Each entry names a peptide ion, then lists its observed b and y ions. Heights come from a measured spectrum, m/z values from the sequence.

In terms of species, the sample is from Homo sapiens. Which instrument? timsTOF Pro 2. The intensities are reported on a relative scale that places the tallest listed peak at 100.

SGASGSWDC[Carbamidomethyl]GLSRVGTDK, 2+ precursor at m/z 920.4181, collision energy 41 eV
633.263	76	b7
748.290	100	b8
762.410	56	y7
932.516	8	y9
1078.426	61	b11
1092.547	73	y10
1207.574	60	y11
1321.559	23	b13
1480.685	71	y13

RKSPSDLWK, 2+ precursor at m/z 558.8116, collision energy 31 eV
285.203	41	b2
333.192	64	y2
446.276	54	y3
556.320	44	b5
561.303	50	y4
648.335	38	y5
671.347	94	b6
784.431	100	b7
832.420	35	y7
970.510	86	b8

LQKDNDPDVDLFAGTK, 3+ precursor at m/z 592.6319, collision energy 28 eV
242.150	59	b2
376.219	71	y4
463.714	100	b8^2+
523.287	29	y5
531.777	65	y10^2+
599.315	48	b5
636.372	62	y6
714.342	92	b6
751.398	86	y7
767.873	62	y14^2+
850.467	6	y8
926.421	71	b8
965.494	31	y9
1025.490	26	b9
1062.547	24	y10

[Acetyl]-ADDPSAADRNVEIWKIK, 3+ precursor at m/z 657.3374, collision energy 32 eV
229.082	23	b2
260.197	15	y2
344.109	29	b3
388.292	26	y3
441.162	19	b4
574.371	36	y4
577.757	4	b11^2+
593.359	16	y9^2+
599.231	13	b6
650.872	16	y10^2+
686.391	20	y11^2+
687.455	23	y5
721.909	23	y12^2+
765.425	39	y13^2+
813.952	100	y14^2+
816.498	9	y6
871.465	12	y15^2+
912.450	27	b16^2+
915.566	6	y7
928.979	25	y16^2+
1055.439	20	b10
1154.507	11	b11
1283.550	9	b12
1300.737	12	y10

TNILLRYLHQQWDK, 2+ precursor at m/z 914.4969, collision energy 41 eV
448.219	40	y3
576.278	100	y4
704.336	92	y5
711.451	91	b6
841.395	90	y6
987.599	73	b8
1252.716	69	b10
1380.775	48	b11